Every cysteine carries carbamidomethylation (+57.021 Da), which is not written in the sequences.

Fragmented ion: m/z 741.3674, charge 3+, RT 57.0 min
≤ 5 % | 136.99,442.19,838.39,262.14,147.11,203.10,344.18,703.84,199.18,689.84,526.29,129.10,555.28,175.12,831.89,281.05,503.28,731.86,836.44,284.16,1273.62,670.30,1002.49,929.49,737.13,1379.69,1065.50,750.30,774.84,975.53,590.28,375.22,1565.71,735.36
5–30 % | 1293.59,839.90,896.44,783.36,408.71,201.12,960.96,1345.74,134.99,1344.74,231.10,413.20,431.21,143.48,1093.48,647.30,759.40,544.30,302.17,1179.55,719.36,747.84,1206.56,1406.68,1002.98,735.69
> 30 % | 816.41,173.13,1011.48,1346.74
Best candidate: SITEIIAEADNNIPSEQIDK + a sodium ion in place of a proton (+21.982 Da) (site open)
Reliability: good
Competing matches: none close
Protein match: Condensin complex subunit 1 (dpy-28, Q9U2M1)
Protein positions: 47-66
Organism: Caenorhabditis elegans
Observed mass: 2221.080 Da
Ions assigned: [(129.10, "y1-H2O"), (147.11, "y1"), (173.13, "a2"), (201.12, "b2"), (203.10, "TE-CO internal"), (231.10, "TE internal"), (262.14, "y2"), (284.16, "b3-H2O"), (302.17, "b3"), (344.18, "ITE internal"), (375.22, "y3"), (408.71, "y7 2+"), (413.20, "b4-H2O"), (431.21, "b4"), (442.19, "PSEQ internal"), (503.28, "y4"), (526.29, "b5-H2O"), (544.30, "b5"), (555.28, "PSEQI internal"), (670.30, "PSEQID internal"), (719.36, "y6"), (735.36, "p-H2O 3+"), (735.69, "p-NH3 3+"), (747.84, "y13 2+"), (774.84, "y14-NH3 2+"), (783.36, "y14 2+"), (816.41, "y7"), (839.90, "y15 2+"), (896.44, "y16 2+"), (929.49, "y8"), (960.96, "y17 2+"), (1002.98, "y18-NH3 2+"), (1011.48, "y18 2+"), (1065.50, "b10"), (1179.55, "b11"), (1293.59, "b12"), (1406.68, "b13"), (1565.71, "y14")]

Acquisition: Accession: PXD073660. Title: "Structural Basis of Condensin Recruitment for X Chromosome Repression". Biological source: Caenorhabditis elegans. Conditions of this sample: treatment: BS3 cross-linking; dose: 0.5 mM BS3; extract: in-gel trypsin digest of cross-linked bands. Protease for the digest: trypsin. The mass spectrometer was Orbitrap Ascend.